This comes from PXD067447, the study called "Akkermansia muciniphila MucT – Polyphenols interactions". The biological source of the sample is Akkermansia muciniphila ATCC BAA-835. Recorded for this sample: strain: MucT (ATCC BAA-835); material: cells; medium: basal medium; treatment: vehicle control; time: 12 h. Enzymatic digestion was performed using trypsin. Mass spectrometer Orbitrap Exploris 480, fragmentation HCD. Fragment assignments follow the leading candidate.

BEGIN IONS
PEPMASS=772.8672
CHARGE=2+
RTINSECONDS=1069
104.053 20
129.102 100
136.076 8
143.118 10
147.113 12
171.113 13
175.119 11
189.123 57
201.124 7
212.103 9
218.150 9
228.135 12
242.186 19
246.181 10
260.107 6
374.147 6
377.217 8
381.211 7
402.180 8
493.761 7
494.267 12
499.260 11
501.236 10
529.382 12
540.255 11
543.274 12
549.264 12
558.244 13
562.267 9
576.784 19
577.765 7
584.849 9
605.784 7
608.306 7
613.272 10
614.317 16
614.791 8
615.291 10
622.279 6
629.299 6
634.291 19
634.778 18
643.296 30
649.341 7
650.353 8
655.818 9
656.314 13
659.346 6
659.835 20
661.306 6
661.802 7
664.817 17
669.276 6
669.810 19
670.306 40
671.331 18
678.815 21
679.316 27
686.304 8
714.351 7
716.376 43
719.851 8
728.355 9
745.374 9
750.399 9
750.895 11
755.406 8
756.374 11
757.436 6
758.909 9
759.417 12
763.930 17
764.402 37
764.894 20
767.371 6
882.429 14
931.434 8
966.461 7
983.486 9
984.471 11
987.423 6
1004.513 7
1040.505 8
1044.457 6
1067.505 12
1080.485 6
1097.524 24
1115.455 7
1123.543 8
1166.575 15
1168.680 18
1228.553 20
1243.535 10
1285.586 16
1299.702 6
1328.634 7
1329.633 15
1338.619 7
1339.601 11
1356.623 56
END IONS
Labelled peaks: 189.123 is y2 +VA, 562.267 is y7, 931.434 is y11, 242.186 is b2 +LK, 543.274 is b5 +EGD, 614.317 is b6 +A, 671.331 is b7 +G, 882.429 is b9 +PN, 983.486 is b10 +T, 1040.505 is b11 +G, 1097.524 is b12 +G, 549.264 is b12++, 1228.553 is b13 +M, 614.791 is b13++, 1285.586 is b14 +G, 643.296 is b14++, 1356.623 is b15 +A, 678.815 is b15++, 728.355 is b16++ +V, 171.113 is y2-H2O, 984.471 is y12-H2O, 966.461 is b10-NH3, 1080.485 is b12-NH3, 540.255 is b12-H2O++, 605.784 is b13-H2O++, 634.291 is b14-H2O++, 634.778 is b14-NH3++, 1338.619 is b15-H2O, 1339.601 is b15-NH3, 669.810 is b15-H2O++, 670.306 is b15-NH3++, 1328.634 is a15, 228.135 is internal-GAV, 260.107 is internal-MGA, 104.053 is M immonium, 615.291 is b13++ isotope, 679.316 is b15++ isotope
Leading candidate: LKEGDAGPNTGGMGAVA - 0.90
Elemental formula: C63H105N19O24S
Theoretical neutral mass: 1543.7301 Da
Matched intensity: 45%
Backbone bonds with an ion: 12 of 16
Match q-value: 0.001
Source protein: Phosphoribosylamine--glycine ligase (purD, B2UN65)
Species: Akkermansia muciniphila
Termini: one end was not made by the enzyme
Residues the ladder does not order: L1-K2, E3-D5, P8-N9